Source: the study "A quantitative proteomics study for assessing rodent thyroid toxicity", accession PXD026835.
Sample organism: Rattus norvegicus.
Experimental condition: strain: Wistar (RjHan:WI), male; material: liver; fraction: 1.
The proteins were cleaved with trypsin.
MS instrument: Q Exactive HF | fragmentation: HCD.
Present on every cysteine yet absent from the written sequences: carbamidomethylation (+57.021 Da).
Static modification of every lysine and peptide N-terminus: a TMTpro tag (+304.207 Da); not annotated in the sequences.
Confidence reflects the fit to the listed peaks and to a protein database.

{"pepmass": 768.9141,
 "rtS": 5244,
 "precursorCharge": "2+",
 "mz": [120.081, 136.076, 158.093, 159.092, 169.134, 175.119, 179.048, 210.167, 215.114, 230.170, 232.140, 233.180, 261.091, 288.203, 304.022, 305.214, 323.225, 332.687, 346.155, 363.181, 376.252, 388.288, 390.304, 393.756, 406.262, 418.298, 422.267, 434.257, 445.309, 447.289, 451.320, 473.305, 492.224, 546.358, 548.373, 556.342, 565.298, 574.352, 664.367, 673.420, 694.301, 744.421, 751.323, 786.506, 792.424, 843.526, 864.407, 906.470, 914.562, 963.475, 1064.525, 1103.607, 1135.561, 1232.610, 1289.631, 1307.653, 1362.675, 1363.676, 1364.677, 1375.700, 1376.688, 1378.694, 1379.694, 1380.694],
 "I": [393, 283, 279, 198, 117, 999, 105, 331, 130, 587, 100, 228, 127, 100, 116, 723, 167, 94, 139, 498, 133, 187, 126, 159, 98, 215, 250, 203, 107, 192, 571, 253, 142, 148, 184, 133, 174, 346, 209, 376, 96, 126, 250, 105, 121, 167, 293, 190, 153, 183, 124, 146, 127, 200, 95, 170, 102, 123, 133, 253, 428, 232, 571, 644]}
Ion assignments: 175.119 [y1], 232.140 [y2], 363.181 [y3], 492.224 [y4], 694.301 [y6], 751.323 [y7], 864.407 [y8], 963.475 [y9], 1064.525 [y10], 1135.561 [y11], 473.305 [b2], 574.352 [b3], 673.420 [b4], 786.506 [b5], 843.526 [b6], 914.562 [b7], 158.093 [y1-NH3], 215.114 [y2-NH3], 346.155 [y3-NH3], 556.342 [b3-H2O], 445.309 [a2], 546.358 [a3], 305.214 [cleaved tag]
Best hit: PATVLGAMEMGR - 99%
Mods: only the fixed ones
Elemental formula: C59[13C]7H114N16[15N]2O19S2
Calculated monoisotopic mass: 1535.8125 Da
Matched intensity: 39%
Bond coverage: 11 of 11
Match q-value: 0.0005
Organism: Rattus norvegicus
Order not shown by the fragments: none